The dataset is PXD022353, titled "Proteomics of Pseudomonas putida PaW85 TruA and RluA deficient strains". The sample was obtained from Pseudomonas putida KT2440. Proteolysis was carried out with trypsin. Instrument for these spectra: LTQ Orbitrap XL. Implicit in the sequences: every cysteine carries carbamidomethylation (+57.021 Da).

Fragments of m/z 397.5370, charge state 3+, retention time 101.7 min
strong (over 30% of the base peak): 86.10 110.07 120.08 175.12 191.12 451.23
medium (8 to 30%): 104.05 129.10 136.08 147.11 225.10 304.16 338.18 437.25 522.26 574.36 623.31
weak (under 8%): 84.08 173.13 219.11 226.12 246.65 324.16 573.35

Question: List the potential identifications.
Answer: VSHLMTAFER (confidence 99%)

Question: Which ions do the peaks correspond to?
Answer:
immonium L/I	86.10
immonium M	104.05
immonium H	110.07
immonium F	120.08
y(1)	175.12
int. AF-CO	191.12
int. AF	219.11
int. SH	225.10
y(3)^2+	226.12
y(2)	304.16
b(3)	324.16
int. SHL	338.18
b(4)	437.25
y(3)	451.23
y(4)	522.26
y(5)	623.31